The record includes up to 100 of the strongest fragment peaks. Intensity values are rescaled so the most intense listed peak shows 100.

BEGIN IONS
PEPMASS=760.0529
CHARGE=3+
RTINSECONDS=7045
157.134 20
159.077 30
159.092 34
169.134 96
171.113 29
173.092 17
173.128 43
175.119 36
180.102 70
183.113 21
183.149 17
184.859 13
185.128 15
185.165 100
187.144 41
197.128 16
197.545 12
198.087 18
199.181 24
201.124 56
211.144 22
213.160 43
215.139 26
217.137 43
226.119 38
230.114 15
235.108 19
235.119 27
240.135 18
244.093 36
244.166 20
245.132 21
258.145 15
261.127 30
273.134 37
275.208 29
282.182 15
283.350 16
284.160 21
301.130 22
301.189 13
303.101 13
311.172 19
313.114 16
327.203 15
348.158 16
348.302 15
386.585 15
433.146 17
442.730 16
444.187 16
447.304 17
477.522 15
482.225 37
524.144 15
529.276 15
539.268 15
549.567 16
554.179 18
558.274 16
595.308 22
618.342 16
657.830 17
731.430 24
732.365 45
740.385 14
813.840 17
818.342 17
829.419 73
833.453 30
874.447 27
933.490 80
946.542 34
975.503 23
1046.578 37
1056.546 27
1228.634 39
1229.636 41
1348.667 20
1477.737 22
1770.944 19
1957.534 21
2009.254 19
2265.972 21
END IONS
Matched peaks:
y2 +KK: 275.21
y5 +EVD: 618.34
y6 +I: 731.43
y8 +SD: 933.49
y9 +I: 1046.58
b2 +LV: 213.16
b3 +N: 327.20
a2: 185.17
immonium W: 159.09
Candidates, best first:
1. LVNWSC(+57.02)SLNSAISDIEVDKK: 90%
Modified residues: carbamidomethylation on C6 | Molecular formula: C98H160N26O34S | Monoisotopic mass: 2277.1311 Da | Precursor mass error: +2.5 ppm | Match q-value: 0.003 | Precursor neutral mass: 2277.137 Da

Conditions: The origin of the sample is Dicentrarchus labrax. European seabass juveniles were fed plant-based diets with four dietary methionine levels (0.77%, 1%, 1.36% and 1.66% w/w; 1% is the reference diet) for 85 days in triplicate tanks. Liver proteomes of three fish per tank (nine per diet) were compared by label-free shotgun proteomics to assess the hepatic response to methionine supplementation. Recorded for this sample: material: liver; time: 85 days of feeding. Cleavage enzyme: trypsin. Spectrometer: Q Exactive.